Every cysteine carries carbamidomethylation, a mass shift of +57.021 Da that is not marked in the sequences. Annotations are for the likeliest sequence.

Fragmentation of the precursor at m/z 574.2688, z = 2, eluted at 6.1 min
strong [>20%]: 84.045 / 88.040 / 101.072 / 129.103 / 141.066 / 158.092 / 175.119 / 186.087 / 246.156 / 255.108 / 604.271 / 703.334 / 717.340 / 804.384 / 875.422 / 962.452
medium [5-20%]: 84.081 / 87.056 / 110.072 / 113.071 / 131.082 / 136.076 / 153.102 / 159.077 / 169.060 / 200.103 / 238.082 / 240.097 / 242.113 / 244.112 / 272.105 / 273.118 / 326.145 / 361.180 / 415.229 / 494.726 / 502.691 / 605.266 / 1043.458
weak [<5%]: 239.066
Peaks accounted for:
* 175.119 = y1 +R
* 246.156 = y2 +A
* 361.180 = y3 +D
* 604.271 = y5 +NE
* 703.334 = y6 +V
* 804.384 = y7 +T
* 875.422 = y8 +A
* 962.452 = y9 +S
* 186.087 = b2 +NA
* 273.118 = b3 +S
* 169.060 = b2-NH3
* 255.108 = b3-H2O
* 326.145 = b4-H2O
* 87.056 = a1
* 158.092 = a2
* 131.082 = int(AS-CO)
* 141.066 = int(AS-H2O)
* 159.077 = int(AS)
* 84.045 = imm. E-H2O
* 88.040 = imm. D
Top candidate: NASATVNEDAR (almost certain, 99%)
Monoisotopic mass: 1146.5265 Da; Error: -3.0 ppm; Share of listed intensity explained: 77%; Source protein: Cyclic nucleotide-binding domain protein (MXAN_2702, Q1D8V4); Measured neutral mass: 1146.523 Da; Order taken from the database: N1-A2, N7-E8

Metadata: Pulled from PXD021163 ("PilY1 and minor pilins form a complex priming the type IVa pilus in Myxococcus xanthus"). The specimen is from Myxococcus xanthus DK 1622. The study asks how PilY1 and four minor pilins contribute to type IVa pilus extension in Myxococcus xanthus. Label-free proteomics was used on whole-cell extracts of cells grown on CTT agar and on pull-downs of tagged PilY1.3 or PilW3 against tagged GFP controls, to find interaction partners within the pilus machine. Experimental condition: strain: DK1622 derivative. The digest was prepared with trypsin. MS/MS acquired on Q Exactive.